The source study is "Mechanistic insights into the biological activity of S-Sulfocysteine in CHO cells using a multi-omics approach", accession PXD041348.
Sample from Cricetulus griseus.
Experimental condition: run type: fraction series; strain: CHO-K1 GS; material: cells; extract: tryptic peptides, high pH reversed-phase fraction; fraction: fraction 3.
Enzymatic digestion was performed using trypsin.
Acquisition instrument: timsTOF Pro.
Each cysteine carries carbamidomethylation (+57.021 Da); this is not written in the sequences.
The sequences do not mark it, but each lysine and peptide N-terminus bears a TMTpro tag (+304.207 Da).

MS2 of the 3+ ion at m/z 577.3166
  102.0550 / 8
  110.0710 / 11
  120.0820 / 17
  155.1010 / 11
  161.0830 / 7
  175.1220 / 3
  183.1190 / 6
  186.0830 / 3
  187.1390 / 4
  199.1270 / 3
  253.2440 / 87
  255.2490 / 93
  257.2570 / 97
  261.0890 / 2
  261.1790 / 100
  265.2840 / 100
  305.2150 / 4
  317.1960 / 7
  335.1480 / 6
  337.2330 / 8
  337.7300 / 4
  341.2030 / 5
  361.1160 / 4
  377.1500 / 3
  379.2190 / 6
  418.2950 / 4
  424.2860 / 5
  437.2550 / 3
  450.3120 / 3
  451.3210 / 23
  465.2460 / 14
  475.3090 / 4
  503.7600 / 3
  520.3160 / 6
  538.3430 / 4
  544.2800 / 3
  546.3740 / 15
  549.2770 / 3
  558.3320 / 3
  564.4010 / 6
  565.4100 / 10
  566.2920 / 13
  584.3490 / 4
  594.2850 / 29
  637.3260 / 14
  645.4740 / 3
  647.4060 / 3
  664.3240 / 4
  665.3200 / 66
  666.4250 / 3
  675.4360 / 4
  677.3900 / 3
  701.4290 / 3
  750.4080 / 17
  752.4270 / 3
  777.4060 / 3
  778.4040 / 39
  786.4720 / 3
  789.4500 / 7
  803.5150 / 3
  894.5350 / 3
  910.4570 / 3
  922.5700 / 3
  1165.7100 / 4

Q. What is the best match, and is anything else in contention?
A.
#1 CEALMEQLK - near certain, 98%

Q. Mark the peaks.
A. 102.0550 [E immonium]; 305.2150 [whole tag]; 451.3210 [y1]; 465.2460 [b1]; 564.4010 [y2]; 566.2920 [a2]; 594.2850 [b2]; 637.3260 [a3]; 665.3200 [b3]; 675.4360 [y3-NH3]; 750.4080 [a4]; 778.4040 [b4]